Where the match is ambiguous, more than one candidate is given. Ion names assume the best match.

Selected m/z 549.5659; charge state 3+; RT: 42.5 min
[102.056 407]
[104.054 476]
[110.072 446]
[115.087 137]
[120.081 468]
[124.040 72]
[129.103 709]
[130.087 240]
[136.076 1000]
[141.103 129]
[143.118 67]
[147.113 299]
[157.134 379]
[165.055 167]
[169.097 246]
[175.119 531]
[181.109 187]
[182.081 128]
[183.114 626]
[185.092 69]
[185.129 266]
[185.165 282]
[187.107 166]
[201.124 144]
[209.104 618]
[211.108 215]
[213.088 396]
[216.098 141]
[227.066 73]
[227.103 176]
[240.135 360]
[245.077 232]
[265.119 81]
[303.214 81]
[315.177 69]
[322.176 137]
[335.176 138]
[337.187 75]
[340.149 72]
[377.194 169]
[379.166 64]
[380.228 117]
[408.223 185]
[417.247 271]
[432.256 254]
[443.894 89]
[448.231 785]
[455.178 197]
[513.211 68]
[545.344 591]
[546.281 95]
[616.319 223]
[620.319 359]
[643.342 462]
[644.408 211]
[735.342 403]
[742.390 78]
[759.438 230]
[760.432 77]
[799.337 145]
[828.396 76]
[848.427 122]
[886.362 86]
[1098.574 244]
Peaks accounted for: 182.081 -> y_1; 209.104 -> b_2; 377.194 -> b_4; 448.231 -> b_5; 616.319 -> b_7; 828.396 -> b_9; 181.109 -> a_2; 240.135 -> APA internal; 337.187 -> PAAP internal; 408.223 -> PAAPA internal; 104.054 -> imm M; 110.072 -> imm H; 136.076 -> imm Y
ID: HAPAAPAPDM[Oxidation]GGMGGMY
Confidence: 0.45
Also possible: HAPAAPAPDMGGMGGM[Oxidation]Y [0.25]; HAPAAPAPDMGGM[Oxidation]GGMY [0.20]
These differ only in where the modification sits.

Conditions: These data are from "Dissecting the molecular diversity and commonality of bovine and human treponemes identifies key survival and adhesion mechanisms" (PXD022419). Conditions of this sample: material: cell pellet. Digest: trypsin. Analysis was carried out on Q Exactive.